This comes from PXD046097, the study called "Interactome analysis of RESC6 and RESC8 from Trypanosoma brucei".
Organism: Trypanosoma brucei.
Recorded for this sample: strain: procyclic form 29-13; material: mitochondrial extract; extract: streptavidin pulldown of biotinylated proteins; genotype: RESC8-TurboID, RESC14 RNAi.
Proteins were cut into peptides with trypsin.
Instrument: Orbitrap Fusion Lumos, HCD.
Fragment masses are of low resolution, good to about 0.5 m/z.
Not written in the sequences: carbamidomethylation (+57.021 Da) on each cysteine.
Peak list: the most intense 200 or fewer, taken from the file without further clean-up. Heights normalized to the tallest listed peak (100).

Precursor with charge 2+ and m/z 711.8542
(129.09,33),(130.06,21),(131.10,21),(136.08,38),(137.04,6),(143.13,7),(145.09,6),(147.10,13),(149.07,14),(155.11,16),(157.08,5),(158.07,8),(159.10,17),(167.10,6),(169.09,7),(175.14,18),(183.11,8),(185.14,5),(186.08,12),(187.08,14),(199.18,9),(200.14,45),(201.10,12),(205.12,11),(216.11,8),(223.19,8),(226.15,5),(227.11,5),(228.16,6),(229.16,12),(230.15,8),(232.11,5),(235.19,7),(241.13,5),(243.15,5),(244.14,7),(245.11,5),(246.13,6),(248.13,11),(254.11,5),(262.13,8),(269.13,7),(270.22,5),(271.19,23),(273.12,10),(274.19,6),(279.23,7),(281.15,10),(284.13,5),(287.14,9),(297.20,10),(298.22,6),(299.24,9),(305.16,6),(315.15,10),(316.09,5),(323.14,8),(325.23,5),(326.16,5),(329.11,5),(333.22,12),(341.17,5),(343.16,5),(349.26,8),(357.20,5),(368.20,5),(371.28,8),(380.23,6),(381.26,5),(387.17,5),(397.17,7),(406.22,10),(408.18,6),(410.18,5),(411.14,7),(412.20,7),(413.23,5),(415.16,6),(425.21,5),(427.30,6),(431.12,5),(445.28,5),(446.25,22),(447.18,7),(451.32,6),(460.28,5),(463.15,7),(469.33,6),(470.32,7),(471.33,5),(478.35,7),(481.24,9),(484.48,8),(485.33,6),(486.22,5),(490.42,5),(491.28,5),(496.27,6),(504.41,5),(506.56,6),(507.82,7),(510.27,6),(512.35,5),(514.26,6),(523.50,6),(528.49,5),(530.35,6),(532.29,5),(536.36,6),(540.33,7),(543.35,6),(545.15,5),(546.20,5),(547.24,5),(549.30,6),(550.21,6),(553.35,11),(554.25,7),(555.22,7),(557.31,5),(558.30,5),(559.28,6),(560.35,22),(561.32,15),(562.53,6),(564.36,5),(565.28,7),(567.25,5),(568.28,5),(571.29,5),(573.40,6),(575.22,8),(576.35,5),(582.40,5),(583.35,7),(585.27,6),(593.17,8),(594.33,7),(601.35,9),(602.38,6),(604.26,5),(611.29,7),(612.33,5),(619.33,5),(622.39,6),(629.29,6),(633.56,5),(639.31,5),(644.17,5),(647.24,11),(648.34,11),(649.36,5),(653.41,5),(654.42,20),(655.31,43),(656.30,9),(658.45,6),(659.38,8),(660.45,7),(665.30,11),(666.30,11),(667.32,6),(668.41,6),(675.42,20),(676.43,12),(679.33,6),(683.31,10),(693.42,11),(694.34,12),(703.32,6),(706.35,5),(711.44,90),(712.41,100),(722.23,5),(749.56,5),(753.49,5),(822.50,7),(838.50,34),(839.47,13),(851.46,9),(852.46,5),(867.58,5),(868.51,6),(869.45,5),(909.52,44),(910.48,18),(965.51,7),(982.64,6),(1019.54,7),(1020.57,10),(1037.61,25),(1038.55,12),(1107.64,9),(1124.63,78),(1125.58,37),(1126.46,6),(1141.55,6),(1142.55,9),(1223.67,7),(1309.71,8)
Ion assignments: 175.14 y1 +R, 262.13 y2 +S, 333.22 y3 +A, 446.25 y4 +L, 561.32 y5 +D, 675.42 y6 +N, 838.50 y7 +Y, 909.52 y8 +A, 1037.61 y9 +Q, 1124.63 y10 +S, 1223.67 y11 +V, 129.09 b2 +AG, 200.14 b3 +A, 299.24 b4 +V, 514.26 b6 +SQ, 585.27 b7 +A, 244.14 y2-H2O, 543.35 y5-H2O, 1019.54 y9-H2O, 1020.57 y9-NH3, 281.15 b4-H2O, 368.20 b5-H2O, 496.27 b6-H2O, 567.25 b7-H2O, 271.19 a4, 136.08 immonium Y, 447.18 y4 13C, 676.43 y6 13C, 839.47 y7 13C, 910.48 y8 13C, 1038.55 y9 13C, 1125.58 y10 13C
First choice: AGAVSQAYNDLASR 99%
PTMs: none | Elemental formula: C59H95N19O22 | Error: +2.8 ppm | Share of listed intensity explained: 30% | Backbone bonds with an ion: 12 of 13 | Order not shown by the fragments: A1-G2